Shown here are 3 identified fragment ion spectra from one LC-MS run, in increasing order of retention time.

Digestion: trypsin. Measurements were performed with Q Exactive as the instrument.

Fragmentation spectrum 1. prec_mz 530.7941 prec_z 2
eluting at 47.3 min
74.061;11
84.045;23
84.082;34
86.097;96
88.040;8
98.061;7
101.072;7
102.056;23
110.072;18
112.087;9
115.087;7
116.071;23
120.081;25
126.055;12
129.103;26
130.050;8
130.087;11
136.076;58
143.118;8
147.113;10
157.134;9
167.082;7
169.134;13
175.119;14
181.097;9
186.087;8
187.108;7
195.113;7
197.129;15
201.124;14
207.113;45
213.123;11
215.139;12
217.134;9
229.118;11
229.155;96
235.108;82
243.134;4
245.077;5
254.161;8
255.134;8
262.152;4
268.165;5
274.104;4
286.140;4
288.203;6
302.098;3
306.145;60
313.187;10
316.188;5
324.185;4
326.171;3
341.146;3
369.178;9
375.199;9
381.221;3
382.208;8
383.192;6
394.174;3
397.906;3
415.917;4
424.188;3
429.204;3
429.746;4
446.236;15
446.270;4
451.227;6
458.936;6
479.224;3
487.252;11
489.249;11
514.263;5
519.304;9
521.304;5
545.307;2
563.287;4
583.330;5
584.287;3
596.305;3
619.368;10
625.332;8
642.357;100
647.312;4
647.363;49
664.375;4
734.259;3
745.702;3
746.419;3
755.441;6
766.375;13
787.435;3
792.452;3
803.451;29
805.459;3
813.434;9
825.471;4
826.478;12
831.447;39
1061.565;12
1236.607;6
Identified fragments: 147.113 [y1], 375.199 [y3], 446.236 [y4], 545.307 [y5], 642.357 [y6], 755.441 [y7], 826.478 [y8], 235.108 [b2], 306.145 [b3], 129.103 [y1-H2O], 130.087 [y1-NH3], 625.332 [y6-NH3], 207.113 [a2], 268.165 [int PVA], 382.208 [int PVAN], 84.082 [imm. K-NH3], 86.097 [imm. L/I], 136.076 [imm. Y]
Best hit: AYAIPVANNK - firm
Modifications: none | Residues the ladder does not order: A1-Y2

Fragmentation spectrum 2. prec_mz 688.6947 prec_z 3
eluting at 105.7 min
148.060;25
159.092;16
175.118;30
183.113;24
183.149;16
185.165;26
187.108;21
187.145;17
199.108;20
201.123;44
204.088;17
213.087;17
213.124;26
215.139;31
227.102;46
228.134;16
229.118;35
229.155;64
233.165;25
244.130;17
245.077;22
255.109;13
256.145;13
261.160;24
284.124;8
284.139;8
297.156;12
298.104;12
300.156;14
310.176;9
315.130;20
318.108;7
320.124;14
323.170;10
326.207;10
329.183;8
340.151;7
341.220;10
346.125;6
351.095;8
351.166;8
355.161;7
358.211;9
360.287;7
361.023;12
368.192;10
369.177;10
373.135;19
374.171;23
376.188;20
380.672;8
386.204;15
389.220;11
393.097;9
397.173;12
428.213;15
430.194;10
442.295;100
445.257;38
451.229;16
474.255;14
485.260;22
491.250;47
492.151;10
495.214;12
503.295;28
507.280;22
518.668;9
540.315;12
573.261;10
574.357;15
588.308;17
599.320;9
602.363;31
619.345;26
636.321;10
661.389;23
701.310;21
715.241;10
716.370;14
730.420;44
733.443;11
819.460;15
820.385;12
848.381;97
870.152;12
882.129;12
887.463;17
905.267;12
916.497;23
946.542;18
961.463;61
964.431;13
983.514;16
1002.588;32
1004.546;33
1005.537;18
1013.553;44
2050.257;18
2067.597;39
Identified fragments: 491.250 [y4], 619.345 [y5], 310.176 [y5^2], 819.460 [y7], 1004.546 [y10], 244.130 [b2], 430.194 [b4], 701.310 [b7], 848.381 [b8], 961.463 [b9], 376.188 [y3-H2O], 227.102 [b2-NH3], 297.156 [b3-H2O], 820.385 [a8], 320.124 [int DGF], 329.183 [int GASL], 374.171 [int PEF]
Best hit: DKADVDGFLVGGASLKPEFV - firm
Modifications: none | Residues the ladder does not order: D1-K2, A3-D4, V5-G7, G11-A13, S14-L15, P17-V20

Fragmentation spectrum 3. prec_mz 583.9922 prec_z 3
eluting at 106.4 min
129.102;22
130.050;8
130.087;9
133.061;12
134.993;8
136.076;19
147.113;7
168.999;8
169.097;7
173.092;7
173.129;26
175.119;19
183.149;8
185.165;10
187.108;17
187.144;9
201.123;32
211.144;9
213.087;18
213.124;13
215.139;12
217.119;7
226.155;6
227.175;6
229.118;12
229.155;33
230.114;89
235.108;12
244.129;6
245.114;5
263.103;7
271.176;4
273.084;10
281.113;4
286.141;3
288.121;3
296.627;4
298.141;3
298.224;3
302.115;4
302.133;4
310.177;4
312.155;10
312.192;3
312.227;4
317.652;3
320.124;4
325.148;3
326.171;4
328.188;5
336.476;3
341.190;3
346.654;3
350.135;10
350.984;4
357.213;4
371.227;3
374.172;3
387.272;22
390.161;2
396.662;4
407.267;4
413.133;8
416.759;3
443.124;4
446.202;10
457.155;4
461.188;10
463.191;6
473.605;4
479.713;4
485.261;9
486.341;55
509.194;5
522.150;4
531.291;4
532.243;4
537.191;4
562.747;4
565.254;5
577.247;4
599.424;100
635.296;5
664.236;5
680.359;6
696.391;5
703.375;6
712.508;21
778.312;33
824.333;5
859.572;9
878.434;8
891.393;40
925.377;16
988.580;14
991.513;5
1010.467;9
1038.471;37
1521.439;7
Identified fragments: 175.119 [y1], 387.272 [y3], 486.341 [y4], 599.424 [y5], 712.508 [y6], 859.572 [y7], 211.144 [b2], 891.393 [b8], 446.202 [b8^2], 1038.471 [b9], 271.176 [y2-NH3], 183.149 [a2], 1010.467 [a9], 312.227 [int LVV]
Best hit: LPQHNDADFILVVLR - firm
Modifications: none | Residues the ladder does not order: L1-P2, Q3-D8, V13-L14